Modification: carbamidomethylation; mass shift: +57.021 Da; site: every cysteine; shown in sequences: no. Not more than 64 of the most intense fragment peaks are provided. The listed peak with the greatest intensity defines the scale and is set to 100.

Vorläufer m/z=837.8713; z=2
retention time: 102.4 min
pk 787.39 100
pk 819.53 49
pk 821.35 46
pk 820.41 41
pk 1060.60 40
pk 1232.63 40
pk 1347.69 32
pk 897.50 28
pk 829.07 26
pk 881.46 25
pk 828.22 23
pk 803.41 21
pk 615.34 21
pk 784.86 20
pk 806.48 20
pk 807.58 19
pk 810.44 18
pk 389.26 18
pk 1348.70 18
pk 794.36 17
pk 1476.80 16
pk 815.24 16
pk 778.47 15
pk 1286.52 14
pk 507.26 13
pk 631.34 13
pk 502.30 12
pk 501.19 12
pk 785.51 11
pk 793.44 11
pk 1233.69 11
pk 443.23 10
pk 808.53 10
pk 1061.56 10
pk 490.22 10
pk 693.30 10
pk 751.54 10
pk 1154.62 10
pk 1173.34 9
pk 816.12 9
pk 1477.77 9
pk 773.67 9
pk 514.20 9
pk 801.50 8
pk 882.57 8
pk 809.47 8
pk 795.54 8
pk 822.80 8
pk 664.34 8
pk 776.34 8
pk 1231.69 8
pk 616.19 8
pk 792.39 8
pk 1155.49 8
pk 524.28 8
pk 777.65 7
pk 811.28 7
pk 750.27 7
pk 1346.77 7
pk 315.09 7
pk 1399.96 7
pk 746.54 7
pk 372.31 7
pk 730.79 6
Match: none found
Observed mass: 1673.728 Da

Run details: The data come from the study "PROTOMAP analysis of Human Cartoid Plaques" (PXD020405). The sample material stems from Homo sapiens. The sample: material: carotid atherosclerotic plaque tissue; clinical group: carotid atherosclerosis; method: SDS-PAGE in-gel tryptic digest, label-free LC-MS/MS; fraction: gel band 1. The proteins had been digested by trypsin. Peptide fragmentation: CID. MS2 resolution: low (0.5 m/z tolerance).